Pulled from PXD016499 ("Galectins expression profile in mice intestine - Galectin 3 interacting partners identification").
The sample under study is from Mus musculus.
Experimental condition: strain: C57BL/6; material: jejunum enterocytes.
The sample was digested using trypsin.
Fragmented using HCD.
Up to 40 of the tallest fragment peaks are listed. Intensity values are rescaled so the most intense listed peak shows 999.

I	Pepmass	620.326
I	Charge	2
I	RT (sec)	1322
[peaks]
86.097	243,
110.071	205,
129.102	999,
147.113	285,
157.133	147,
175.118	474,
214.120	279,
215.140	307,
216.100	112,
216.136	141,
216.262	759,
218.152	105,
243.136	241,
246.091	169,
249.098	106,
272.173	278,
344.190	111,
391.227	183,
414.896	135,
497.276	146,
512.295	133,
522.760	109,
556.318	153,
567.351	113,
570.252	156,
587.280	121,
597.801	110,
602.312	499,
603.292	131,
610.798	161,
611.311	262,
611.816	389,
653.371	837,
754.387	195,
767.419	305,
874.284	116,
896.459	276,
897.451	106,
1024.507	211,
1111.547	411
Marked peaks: 653.371 = y6, 175.118 = y1, 1111.547 = y10, 611.816 = p-NH3^2+, 767.419 = y7, 272.173 = y2, 896.459 = y8, 611.311 = p-H2O^2+, 86.097 = L/I immonium, 1024.507 = y9, 570.252 = b5-NH3, 556.318 = y5, 216.136 = b2, 587.280 = b5, 216.100 = int. SQ, 344.190 = b3
Possible identities:
* KSQENPGNLPR, 99%
Elemental formula: C51H86N18O18
Calculated mass: 1238.6367 Da
Bond coverage: 8 of 10
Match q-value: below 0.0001
Protein: Protein FAM234A (Fam234a, Q8C0Z1)
Position in protein: 20-30
Protein's organism: Mus musculus
Measured neutral mass: 1238.637 Da
Residues whose order the peaks leave open: G7-L9